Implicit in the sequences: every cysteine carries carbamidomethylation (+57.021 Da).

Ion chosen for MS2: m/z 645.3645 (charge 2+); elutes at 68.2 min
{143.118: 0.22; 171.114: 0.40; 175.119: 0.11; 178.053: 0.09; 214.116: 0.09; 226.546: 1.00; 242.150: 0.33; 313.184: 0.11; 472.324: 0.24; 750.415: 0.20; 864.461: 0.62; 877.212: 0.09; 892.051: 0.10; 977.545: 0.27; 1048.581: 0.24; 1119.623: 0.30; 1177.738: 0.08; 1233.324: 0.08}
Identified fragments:
m/z 143.118: a2
m/z 171.114: b2
m/z 175.119: y1
m/z 242.150: b3
m/z 313.184: b4
m/z 472.324: y4
m/z 750.415: y6
m/z 864.461: y7
m/z 977.545: y8
m/z 1048.581: y9
m/z 1119.623: y10
Potential peptides:
1. VAAAINYDALIR 0.99
Mods: none; Theoretical neutral mass: 1288.7139 Da; Matched intensity: 67%; Backbone bonds with an ion: 7 of 11; Measured neutral mass: 1288.714 Da; Specificity: one end was not made by the enzyme; Residues the ladder does not order: V1-A2, Y7-D8, A9-I11

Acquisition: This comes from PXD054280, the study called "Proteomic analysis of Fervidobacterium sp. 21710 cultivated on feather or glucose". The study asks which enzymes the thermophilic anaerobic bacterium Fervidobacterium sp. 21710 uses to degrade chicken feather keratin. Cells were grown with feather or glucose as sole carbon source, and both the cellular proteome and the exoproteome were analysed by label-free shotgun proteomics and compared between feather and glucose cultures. Conditions of this sample: organism: Fervidobacterium sp; strain: DSM 21710; genome: CP126500. Enzyme: trypsin. Measurements were performed with Orbitrap Exploris 480 as the instrument.